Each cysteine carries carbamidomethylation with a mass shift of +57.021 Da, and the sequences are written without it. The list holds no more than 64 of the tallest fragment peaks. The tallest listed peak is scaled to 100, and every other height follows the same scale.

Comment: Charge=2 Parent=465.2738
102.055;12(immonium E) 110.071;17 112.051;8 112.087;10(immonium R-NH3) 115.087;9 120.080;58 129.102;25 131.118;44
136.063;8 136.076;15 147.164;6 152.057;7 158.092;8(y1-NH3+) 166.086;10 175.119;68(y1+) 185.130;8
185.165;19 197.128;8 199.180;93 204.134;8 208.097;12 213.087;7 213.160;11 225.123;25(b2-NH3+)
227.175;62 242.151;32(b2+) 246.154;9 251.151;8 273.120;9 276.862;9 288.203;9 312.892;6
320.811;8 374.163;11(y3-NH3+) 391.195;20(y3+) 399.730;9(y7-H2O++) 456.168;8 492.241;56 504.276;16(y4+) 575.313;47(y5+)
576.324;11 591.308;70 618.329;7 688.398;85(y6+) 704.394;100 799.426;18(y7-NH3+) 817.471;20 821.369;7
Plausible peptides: {"LQLALSER": "99%"}
Mods: none
Formula: C40H72N12O13
Calculated mass: 928.5342 Da
Source protein: Uncharacterized protein (Rmet_4179, Q1LFN0)
Residues: 55-62
Stretches of unproven order: L1-Q2, S6-E7

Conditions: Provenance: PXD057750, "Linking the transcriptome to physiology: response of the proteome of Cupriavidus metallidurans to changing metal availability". Sample: Cupriavidus metallidurans CH34. Cupriavidus metallidurans CH34 and its plasmid-free derivative AE104 were challenged with a toxic metal mix or starved of metals with EDTA and compared with untreated controls. Label-free bottom-up proteomics measured the proteome changes after 3 hours (1.5 cell duplications), in soluble and membrane fractions. Protease for the digest: trypsin. The peptide ions were fragmented by HCD; the mass spectrometer was Orbitrap Exploris 480.